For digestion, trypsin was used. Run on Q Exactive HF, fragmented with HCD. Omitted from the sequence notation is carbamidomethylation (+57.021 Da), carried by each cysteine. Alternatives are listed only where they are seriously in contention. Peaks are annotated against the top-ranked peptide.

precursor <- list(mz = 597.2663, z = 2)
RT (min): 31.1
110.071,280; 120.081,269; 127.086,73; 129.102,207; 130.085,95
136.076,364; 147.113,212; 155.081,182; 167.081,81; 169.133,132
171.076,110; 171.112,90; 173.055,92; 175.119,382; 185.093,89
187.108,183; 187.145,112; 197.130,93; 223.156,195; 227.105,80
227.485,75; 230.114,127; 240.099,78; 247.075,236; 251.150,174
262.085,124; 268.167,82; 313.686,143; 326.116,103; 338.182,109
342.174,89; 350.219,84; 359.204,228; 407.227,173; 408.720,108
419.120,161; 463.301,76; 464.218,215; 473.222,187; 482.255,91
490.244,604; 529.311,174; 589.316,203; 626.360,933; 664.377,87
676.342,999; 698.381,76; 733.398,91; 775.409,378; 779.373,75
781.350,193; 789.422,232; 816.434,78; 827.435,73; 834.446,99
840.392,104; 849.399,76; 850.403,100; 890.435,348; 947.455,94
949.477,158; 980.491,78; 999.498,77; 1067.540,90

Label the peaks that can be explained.
175.119 y1 +R, 490.244 y4 +PSM, 589.316 y5 +V, 676.342 y6 +S, 775.409 y7 +V, 890.435 y8 +D, 173.055 b2 +GD, 419.120 b4 +MD, 473.222 y4-NH3

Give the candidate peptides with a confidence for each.
1. GDMDVSVPSMR 99%

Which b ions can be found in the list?
b2 and b4.

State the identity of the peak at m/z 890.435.
m/z 890.435, ion y8, the last 8 residues (DVSVPSMR), charge 1+.

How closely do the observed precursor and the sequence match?
A theoretical m/z of 597.2681 puts the error at -3.0 ppm.

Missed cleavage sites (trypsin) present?
No site was missed.